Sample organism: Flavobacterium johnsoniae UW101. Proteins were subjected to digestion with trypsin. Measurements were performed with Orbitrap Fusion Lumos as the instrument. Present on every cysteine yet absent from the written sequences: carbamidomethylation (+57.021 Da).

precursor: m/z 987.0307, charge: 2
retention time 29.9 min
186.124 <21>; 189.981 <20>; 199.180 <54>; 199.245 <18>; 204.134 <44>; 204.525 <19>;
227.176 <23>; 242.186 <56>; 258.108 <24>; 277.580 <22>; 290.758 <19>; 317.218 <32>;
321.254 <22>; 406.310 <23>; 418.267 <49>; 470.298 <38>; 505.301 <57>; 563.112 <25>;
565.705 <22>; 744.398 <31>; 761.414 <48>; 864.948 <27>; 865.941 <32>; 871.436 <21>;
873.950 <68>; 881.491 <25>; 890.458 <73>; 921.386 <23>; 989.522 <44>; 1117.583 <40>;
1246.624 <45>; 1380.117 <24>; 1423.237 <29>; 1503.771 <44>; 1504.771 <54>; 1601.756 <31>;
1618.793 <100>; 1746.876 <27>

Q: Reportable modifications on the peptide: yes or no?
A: Yes. The peptide carries the following: deamidation on N4.

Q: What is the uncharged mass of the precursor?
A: Result 1972.047 Da; calc: (m/z − 1.00728) × 2.

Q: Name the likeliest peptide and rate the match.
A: ILKN(+0.98)GSIEQVEQQSTLGK, 99%

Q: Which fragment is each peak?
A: 204.134 y2, 317.218 y3, 418.267 y4, 505.301 y5, 761.414 y7, 890.458 y8, 989.522 y9, 1117.583 y10, 1246.624 y11, 1503.771 y14, 1618.793 y15, 1746.876 y16, 873.950 y16(2+), 227.176 b2, 470.298 b4, 186.124 y2-H2O, 744.398 y7-NH3, 1601.756 y15-NH3, 864.948 y16-H2O(2+), 199.180 a2, 242.186 LK internal, 258.108 EQ internal, 1504.771 y14 isotope

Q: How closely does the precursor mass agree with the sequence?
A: Calculated m/z 987.0311 implies an error of -0.4 ppm.